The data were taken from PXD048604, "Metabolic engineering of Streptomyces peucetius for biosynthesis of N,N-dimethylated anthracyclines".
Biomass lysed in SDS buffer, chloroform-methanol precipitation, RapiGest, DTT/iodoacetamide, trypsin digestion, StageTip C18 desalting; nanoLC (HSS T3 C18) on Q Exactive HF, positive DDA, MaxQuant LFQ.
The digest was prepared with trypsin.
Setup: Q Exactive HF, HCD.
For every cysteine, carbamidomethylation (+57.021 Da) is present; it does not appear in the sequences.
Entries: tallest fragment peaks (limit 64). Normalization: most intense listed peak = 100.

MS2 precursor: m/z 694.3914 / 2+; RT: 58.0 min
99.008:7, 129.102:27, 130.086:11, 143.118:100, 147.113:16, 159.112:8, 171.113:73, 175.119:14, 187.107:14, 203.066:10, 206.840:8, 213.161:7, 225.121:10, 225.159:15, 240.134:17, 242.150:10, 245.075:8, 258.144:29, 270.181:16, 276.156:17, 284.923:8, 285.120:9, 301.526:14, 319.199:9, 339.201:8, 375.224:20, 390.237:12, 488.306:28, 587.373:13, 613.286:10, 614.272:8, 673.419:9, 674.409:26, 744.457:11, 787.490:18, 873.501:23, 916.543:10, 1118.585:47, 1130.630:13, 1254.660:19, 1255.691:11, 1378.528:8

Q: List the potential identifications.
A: GIVSDELSVLVEK
Probability: 99%
Could also be: none

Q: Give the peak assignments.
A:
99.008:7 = n/a, 129.102:27 = y1-H2O, 130.086:11 = y1-NH3, 143.118:100 = a2, 147.113:16 = y1, 159.112:8 = internal-VS-CO, 171.113:73 = b2, 175.119:14 = n/a, 187.107:14 = internal-VS, 203.066:10 = internal-SD, 206.840:8 = n/a, 213.161:7 = internal-IV, 225.121:10 = n/a, 225.159:15 = n/a, 240.134:17 = n/a, 242.150:10 = n/a, 245.075:8 = internal-DE, 258.144:29 = y2-H2O, 270.181:16 = b3, 276.156:17 = y2, 284.923:8 = n/a, 285.120:9 = n/a, 301.526:14 = n/a, 319.199:9 = n/a, 339.201:8 = b4-H2O, 375.224:20 = y3, 390.237:12 = n/a, 488.306:28 = y4, 587.373:13 = y5, 613.286:10 = n/a, 614.272:8 = n/a, 673.419:9 = n/a, 674.409:26 = y6, 744.457:11 = n/a, 787.490:18 = y7, 873.501:23 = n/a, 916.543:10 = y8, 1118.585:47 = y10, 1130.630:13 = n/a, 1254.660:19 = n/a, 1255.691:11 = n/a, 1378.528:8 = n/a

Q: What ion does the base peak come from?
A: m/z 143.118 is assigned as a2, that is, the first 2 residues (GI), charge 1+, minus CO.

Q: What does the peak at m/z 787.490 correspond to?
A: mz=787.490; ion=y7; description=the last 7 residues (LSVLVEK), charge 1+

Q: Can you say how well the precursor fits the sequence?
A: We calculate m/z 694.3876, so the error is +5.5 ppm.